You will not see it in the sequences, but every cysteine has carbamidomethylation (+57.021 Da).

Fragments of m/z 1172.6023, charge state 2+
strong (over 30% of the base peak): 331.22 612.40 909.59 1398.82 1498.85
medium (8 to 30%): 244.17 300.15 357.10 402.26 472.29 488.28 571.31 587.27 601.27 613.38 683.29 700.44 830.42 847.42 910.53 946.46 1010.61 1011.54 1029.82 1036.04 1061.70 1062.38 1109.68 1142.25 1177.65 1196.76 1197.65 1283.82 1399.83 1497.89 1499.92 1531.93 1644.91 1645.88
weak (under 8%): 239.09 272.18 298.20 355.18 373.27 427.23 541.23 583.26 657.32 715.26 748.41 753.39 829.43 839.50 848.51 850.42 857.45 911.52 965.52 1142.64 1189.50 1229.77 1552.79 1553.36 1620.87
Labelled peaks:
- 331.22: y3
- 402.26: y4
- 612.40: y6
- 909.59: y9
- 1010.61: y10
- 1109.68: y11
- 1196.76: y12
- 1283.82: y13
- 1398.82: y14
- 1497.89: y15
- 1644.91: y16
- 587.27: b5
- 700.44: b6
- 847.42: b7
- 946.46: b8
- 1061.70: b9
- 683.29: b6-NH3
- 829.43: b7-H2O
- 830.42: b7-NH3
- 613.38: y6 isotope
- 848.51: b7 isotope
- 910.53: y9 isotope
- 1011.54: y10 isotope
- 1197.65: y12 isotope
- 1399.83: y14 isotope
- 1645.88: y16 isotope
Rank 1: VDENEIFVDSSVTPSIPLAPSK [99%]
Modifications: none
Calculated mass: 2343.1846 Da
Error: +2.3 ppm
Intensity explained: 60%
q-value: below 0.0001
Protein: Metal dependent phosphohydrolase (Nmar_1706, A9A2S5)
Taxon: Nitrosopumilus maritimus

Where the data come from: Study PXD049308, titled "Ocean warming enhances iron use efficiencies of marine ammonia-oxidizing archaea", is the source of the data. The sample was taken from Nitrosopumilus maritimus SCM1. Experimental condition: strain: SCM1; material: whole cells; medium: trace metal clean medium with 1 mM ammonia. Peptides were produced with trypsin as the protease. Source instrument: Orbitrap Fusion. Low-resolution MS/MS; allow 0.5 m/z on fragment masses.